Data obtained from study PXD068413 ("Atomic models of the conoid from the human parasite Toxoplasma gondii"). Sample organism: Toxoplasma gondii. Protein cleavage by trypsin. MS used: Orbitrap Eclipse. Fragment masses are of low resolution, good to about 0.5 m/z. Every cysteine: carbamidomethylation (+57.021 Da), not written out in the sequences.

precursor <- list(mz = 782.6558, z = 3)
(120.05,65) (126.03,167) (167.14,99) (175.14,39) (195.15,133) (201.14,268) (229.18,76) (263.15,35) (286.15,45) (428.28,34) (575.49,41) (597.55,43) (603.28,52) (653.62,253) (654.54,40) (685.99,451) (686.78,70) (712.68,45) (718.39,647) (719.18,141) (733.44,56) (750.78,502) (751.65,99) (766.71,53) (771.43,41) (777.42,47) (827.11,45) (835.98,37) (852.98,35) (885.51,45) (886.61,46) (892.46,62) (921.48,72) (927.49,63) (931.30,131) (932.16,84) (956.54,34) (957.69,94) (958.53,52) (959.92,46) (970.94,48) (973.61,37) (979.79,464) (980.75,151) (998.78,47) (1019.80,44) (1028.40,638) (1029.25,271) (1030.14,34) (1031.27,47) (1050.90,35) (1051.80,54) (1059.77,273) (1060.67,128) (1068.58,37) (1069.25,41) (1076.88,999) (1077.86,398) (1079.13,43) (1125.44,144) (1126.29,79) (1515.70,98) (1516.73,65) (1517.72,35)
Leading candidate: DLGFGGFHPDDSSENYCWSR (90%)
Monoisotopic mass: 2344.9444 Da; Precursor error: +0.5 ppm; Share of listed intensity explained: 13%; Bonds covered: 8 of 19; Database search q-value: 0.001; Protein's organism: Toxoplasma gondii; Precursor neutral mass: 2344.946 Da
Labelled peaks: 120.05 (Imm-F) | 175.14 (y1) | 201.14 (a2) | 229.18 (b2) | 286.15 (b3) | 771.43 (y5) | 827.11 (y13²⁺) | 885.51 (y6) | 957.69 (y16²⁺) | 1059.77 (y18²⁺) | 1515.70 (y12) | 1516.73 (y12+i)